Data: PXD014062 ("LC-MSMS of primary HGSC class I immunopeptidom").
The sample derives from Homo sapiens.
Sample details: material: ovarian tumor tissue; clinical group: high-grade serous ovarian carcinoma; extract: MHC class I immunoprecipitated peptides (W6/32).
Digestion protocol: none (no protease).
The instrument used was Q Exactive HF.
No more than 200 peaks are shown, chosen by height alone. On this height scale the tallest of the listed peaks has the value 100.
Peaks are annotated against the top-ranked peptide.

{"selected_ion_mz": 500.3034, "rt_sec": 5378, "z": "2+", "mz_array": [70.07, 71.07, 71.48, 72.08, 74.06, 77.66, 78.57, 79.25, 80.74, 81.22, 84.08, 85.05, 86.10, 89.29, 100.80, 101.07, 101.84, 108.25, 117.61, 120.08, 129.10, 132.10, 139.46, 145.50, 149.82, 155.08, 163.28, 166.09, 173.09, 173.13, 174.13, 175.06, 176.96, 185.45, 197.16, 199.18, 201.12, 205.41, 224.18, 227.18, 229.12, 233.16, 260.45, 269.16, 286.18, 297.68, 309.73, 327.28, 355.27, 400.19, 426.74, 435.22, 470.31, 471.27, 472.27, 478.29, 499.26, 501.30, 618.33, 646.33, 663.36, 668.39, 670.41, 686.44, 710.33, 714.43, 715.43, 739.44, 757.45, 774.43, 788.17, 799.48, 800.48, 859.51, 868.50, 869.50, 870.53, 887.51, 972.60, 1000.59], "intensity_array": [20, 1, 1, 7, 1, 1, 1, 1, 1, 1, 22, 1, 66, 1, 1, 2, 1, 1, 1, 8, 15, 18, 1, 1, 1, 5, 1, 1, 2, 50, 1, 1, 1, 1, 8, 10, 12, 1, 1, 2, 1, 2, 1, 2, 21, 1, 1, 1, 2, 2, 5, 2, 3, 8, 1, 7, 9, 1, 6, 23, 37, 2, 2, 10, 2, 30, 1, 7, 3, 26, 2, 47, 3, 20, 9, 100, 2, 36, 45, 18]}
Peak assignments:
mz,ion
132.10,y1+
286.18,y3+
799.48,y7+
201.12,b2+
470.31,b4+
714.43,b6+
868.50,b8+
74.06,a1+
173.13,a2+
70.07,imm(P)
72.08,imm(V)
86.10,imm(L/I)
120.08,imm(F)
71.07,imm(P) M+1
174.13,a2+ M+1
715.43,b6+ M+1
800.48,y7+ M+1
Possible sequences: {"TVIRPFPGL": "fairly high, 90%"}
Mods: none; Theoretical neutral mass: 998.5913 Da; Error: +0.9 ppm; Matched intensity: 39%; Backbone bonds with an ion: 4 of 8; From protein: General transcription factor II-I (GTF2I, P78347); Protein positions: 939-947; Protein's organism: Homo sapiens; Order not shown by the fragments: T1-V2, I3-R4, P5-F6, P7-G8